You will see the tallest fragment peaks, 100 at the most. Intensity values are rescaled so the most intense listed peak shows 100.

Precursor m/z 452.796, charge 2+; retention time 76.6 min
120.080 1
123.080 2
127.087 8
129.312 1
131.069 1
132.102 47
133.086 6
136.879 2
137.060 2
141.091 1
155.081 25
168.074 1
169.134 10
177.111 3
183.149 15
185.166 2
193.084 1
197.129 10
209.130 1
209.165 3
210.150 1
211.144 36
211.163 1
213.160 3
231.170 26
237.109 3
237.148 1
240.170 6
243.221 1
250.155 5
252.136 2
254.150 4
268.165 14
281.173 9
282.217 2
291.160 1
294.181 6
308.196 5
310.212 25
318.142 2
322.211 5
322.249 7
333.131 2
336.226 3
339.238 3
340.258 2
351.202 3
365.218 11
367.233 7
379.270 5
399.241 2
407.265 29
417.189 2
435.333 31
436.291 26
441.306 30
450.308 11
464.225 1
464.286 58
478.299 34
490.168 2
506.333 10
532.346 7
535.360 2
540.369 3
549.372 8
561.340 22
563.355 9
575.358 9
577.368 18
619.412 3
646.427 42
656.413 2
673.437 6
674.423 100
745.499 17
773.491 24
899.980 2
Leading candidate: GPLPVPLVL
Match confidence: 99%
Modifications: none | Chemical formula: C45H77N9O10 | Protein match: Actin-related protein 5 (ACTR5, Q9H9F9) | Position in protein: 27-35 | Residues whose order the peaks leave open: G1-P2
Fragment ions:
127.087 → a2
132.102 → y1
155.081 → b2
169.134 → internal PV-CO
183.149 → internal PL-CO
197.129 → internal PV
211.144 → internal PL
213.160 → y2-H2O
231.170 → y2
240.170 → a3
250.155 → b3-H2O
268.165 → b3
294.181 → internal PVP
308.196 → internal PLP
310.212 → internal LPV
365.218 → b4
407.265 → internal PLPV
436.291 → a5
441.306 → y4
464.286 → b5
506.333 → internal PVPLV
540.369 → y5
561.340 → b6
646.427 → a7
656.413 → b7-H2O
674.423 → b7
745.499 → a8
773.491 → b8

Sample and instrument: The sample is from Homo sapiens. Sample details: strain: C1R.B*07:02; material: B-lymphoblastoid cells; genotype: transfected with HLA-B*07:02; treatment: uninfected; extract: HLA class I peptides immunopurified with W6/32 antibody; fraction: pool 1. Measurement was carried out with no protease digestion. Acquired on Q Exactive.